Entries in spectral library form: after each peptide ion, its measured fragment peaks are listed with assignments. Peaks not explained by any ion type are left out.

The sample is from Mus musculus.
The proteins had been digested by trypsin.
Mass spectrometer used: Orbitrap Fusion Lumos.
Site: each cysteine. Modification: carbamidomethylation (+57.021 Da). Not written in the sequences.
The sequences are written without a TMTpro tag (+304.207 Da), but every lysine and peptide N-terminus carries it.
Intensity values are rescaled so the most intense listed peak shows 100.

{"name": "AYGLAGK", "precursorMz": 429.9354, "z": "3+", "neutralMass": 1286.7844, "MZ": [136.08,143.12,171.11,226.16,254.67,305.21,348.26,375.25,376.25,451.32,508.34,511.32,539.31,562.35,568.34,579.38,596.34,681.42,709.42], "abundance": [24,2,1,4,2,21,13,2,37,33,56,6,31,2,4,18,100,14,15], "annotation": ["imm(Y)","int. GL-CO","int. GL","y1++","y2++","cleaved tag","a1","y5++","b1","y1","y2","a2","b2","y3-NH3","a3","y3","b3","a4","b4"]}
Reliability: very high

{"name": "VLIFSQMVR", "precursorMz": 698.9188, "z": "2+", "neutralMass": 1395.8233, "MZ": [120.08,158.09,175.12,305.21,376.29,388.20,404.28,517.37,620.32,630.45,767.38,777.52,846.54,864.55,880.47,974.60,992.61,993.55], "abundance": [100,20,83,88,28,12,75,73,11,70,26,19,12,14,30,12,19,49], "annotation": ["imm(F)","y1-NH3","y1","cleaved tag","a1","y3-NH3","b1","b2","y5","b3","y6","b4","b5-H2O","b5","y7","b6-H2O","b6","y8"]}
Reliability: very high

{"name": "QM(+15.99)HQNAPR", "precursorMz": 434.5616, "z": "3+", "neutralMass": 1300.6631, "MZ": [110.07,112.09,157.11,158.09,172.11,175.12,255.14,272.17,305.21,343.21,361.69,405.28,440.23,457.25,516.31,568.28,580.31,585.31,653.37,722.37,805.41], "abundance": [100,9,4,18,5,61,35,20,24,10,10,11,9,43,26,21,7,51,6,13,20], "annotation": ["imm(H)","imm(R-NH3)","y1-H2O","y1-NH3","y3++","y1","y2-NH3","y2","cleaved tag","y3","y6++","a1","y4-NH3","y4","b2-CH4SO","y5-NH3","b2","y5","b3-CH4SO","y6","y7-CH4SO"]}
Reliability: very high

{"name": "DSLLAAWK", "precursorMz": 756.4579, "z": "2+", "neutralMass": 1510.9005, "MZ": [159.09,305.21,392.25,420.24,451.32,479.28,507.27,592.36,602.35,620.36,637.40,705.45,708.44,733.44,779.47,804.48,875.51,892.56,1033.60,1061.60,1092.67], "abundance": [33,38,10,40,100,10,32,20,10,58,34,9,28,64,22,61,40,10,8,5,5], "annotation": ["imm(W)","cleaved tag","a1","b1","y1","a2","b2","a3","b3-H2O","b3","y2","a4","y3","b4","y4","b5","b6","y5","a7","b7","y7"]}
Reliability: very high